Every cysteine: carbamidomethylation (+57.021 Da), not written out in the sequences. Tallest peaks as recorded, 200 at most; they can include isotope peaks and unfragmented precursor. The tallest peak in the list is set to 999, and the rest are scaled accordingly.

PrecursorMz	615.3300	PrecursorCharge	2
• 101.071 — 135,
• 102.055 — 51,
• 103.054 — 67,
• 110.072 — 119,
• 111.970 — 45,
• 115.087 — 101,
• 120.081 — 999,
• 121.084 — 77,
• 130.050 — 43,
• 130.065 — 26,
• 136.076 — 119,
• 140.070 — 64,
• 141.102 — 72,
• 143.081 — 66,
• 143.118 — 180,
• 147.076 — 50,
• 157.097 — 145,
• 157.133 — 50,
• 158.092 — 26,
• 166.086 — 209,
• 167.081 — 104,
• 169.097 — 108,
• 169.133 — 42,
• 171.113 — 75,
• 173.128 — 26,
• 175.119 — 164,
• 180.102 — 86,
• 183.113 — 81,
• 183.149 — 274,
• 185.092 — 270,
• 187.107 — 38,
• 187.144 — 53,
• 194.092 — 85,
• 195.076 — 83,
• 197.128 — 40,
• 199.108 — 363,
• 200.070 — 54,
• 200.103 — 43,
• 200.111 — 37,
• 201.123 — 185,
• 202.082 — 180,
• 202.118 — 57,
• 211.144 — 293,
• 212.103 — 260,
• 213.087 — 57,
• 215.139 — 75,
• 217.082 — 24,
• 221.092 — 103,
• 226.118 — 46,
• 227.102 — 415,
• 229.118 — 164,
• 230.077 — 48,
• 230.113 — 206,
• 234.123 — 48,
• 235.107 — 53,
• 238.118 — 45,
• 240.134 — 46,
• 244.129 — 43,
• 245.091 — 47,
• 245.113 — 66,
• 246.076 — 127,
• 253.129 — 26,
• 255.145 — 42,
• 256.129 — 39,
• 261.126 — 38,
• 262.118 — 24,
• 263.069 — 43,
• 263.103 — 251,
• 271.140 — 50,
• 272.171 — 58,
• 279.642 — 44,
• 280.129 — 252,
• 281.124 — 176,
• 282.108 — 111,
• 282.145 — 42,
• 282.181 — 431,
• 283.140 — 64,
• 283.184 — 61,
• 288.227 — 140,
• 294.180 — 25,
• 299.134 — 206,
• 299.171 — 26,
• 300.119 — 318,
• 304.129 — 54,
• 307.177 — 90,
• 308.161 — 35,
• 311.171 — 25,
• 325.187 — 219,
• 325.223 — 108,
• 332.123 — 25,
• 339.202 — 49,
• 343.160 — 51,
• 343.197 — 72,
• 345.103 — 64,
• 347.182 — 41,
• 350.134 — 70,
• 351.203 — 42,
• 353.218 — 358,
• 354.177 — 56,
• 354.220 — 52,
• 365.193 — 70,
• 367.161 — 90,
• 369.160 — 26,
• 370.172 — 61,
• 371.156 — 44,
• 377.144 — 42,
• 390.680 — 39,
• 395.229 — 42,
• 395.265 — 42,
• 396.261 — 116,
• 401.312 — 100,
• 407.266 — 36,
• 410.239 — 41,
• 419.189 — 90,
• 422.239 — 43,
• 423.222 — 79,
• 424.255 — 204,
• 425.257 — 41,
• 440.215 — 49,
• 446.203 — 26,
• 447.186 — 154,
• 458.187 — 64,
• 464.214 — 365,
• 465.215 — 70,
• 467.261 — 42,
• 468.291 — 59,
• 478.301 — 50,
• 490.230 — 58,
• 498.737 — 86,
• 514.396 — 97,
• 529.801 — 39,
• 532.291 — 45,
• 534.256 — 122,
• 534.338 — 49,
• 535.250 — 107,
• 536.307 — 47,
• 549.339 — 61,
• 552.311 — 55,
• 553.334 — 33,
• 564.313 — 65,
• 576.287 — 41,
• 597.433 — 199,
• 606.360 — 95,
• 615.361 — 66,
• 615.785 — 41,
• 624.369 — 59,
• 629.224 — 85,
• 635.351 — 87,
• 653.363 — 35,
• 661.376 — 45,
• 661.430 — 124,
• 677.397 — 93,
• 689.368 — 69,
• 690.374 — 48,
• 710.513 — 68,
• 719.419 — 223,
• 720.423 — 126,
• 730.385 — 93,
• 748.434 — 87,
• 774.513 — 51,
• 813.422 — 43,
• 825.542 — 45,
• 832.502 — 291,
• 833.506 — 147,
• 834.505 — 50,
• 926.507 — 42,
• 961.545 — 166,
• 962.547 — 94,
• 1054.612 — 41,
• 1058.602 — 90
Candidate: QTLPLAAAPSNF
ID confidence: high
Modified residues: none | Theoretical neutral mass: 1228.6452 Da | Precursor mass error: +0.2 ppm | Bond coverage: 9 of 11 | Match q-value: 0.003 | From protein: 6,7-dimethyl-8-ribityllumazine synthase (ribH, Q31KZ5) | Protein's organism: Synechococcus elongatus | Measured neutral mass: 1228.645 Da | Cleavage: one end was not made by the enzyme | Residues the ladder does not order: Q1-T2, P4-L5
Ion assignments: 101.071 (a1), 120.081 (immonium F), 121.084 (immonium F M+1), 166.086 (y1), 202.118 (a2), 212.103 (b2-H2O), 213.087 (b2-NH3), 230.113 (b2), 238.118 (int. APS-H2O), 240.134 (int. AAP), 256.129 (int. APS), 262.118 (y2-H2O), 263.103 (y2-NH3), 280.129 (y2), 281.124 (int. PSN-H2O), 282.181 (int. PLA), 283.184 (int. PLA M+1), 299.134 (int. PSN), 311.171 (int. AAAP), 325.187 (b3-H2O), 343.197 (b3), 350.134 (y3-NH3), 353.218 (int. PLAA), 354.220 (int. PLAA M+1), 367.161 (y3), 370.172 (int. APSN), 395.265 (int. LPLA), 422.239 (b4-H2O), 423.222 (b4-NH3), 424.255 (int. PLAAA), 425.257 (int. PLAAA M+1), 446.203 (y4-H2O), 447.186 (y4-NH3), 464.214 (y4), 465.215 (y4 M+1), 535.250 (y5), 536.307 (b5-NH3), 553.334 (b5), 606.360 (b6-H2O), 624.369 (b6), 677.397 (b7-H2O), 748.434 (b8-H2O)

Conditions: The sample material stems from Synechococcus elongatus PCC 7942 = FACHB-805. The study examines how thylakoid membranes and photosynthetic complexes are formed in the cyanobacterium Synechococcus elongatus PCC 7942. Thylakoid biogenesis was modulated by light: cultures were grown 14 days under growth light or high light, then the high-light culture was moved to low light for 5 days. Thylakoid membrane proteomes were compared across these stages by label-free quantification. The sample: strain: PCC 7942; material: isolated thylakoid membranes; genotype: wild type; medium: BG11; treatment: growth light (40 µmol photons m-2 s-1); time: 14 days. The peptides come from proteins digested with trypsin. The instrument used was Q Exactive.